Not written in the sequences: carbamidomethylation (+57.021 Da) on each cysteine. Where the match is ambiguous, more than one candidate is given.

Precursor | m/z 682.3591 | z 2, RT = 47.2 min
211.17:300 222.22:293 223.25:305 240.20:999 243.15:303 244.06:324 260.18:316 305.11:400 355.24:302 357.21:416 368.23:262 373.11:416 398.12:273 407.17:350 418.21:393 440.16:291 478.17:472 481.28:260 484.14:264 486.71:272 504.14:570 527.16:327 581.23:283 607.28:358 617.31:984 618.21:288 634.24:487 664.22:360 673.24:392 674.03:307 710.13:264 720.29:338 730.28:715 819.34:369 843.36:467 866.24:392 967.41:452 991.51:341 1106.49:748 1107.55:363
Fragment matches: 260.18 = y2, 373.11 = b3, 407.17 = y3, 478.17 = y4, 527.16 = b5-H2O, 607.28 = y5, 673.24 = precursor-H2O++, 720.29 = y6, 819.34 = y7, 991.51 = y9, 1106.49 = y10, 1107.55 = y10 isotope
Putative peptide: EKDGDVLEAFLK
Est. probability: 99%
Mods: none; Molecular formula: C61H98N14O21; From protein: Uncharacterized protein YwlB (ywlB, P39152); Organism: Bacillus subtilis

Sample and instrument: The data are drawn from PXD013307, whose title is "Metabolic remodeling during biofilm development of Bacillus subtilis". The sample originates from Bacillus subtilis subsp. subtilis NCIB 3610 = ATCC 6051 = DSM 10. Conditions of this sample: strain: NCIB 3610; material: pellicle biofilm cells; time: 32 h. Enzymatic digestion was performed using trypsin. Which fragmentation method? HCD. Fragments were measured at unit resolution, so match them within 0.5 m/z.